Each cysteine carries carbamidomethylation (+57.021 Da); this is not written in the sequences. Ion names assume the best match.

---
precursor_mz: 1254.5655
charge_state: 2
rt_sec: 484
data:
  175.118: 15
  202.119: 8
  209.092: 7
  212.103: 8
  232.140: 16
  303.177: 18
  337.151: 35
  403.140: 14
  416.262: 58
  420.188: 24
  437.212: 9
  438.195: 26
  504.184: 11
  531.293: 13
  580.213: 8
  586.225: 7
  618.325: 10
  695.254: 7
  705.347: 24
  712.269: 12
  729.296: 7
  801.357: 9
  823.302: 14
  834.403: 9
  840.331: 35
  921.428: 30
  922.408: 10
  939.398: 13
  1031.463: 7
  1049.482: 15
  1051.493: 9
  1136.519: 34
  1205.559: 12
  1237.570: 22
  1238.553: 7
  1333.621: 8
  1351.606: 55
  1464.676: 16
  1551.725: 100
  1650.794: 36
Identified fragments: 1551.725 is y15, 416.262 is y4, 1351.606 is y13, 1650.794 is y16, 337.151 is b3-H2O, 840.331 is b7-H2O, 1136.519 is y11, 921.428 is y9, 438.195 is b4-H2O, 705.347 is y7, 1237.570 is y12, 303.177 is y3, 232.140 is y2, 1464.676 is y14, 175.118 is y1, 1049.482 is y10, 403.140 is int. CNQ, 531.293 is y5, 939.398 is b8-H2O, 712.269 is b6-H2O, 504.184 is int. QTCN, 618.325 is y6, 834.403 is y8, 1333.621 is y13-H2O, 729.296 is int. PQTCNQ, 1031.463 is y10-H2O, 209.092 is b2-H2O
Top candidate: EPQTCNQVSLNTSQSESSDLAGR (99%)
Molecular formula: C98H162N32O43S
Precursor mass error: -1.2 ppm
Explained intensity: 83%
Measured neutral mass: 2507.116 Da

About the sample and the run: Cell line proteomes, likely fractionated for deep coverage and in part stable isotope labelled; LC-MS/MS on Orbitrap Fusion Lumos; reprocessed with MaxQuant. Peptides were generated by digestion with trypsin. The instrument used was Orbitrap Fusion Lumos.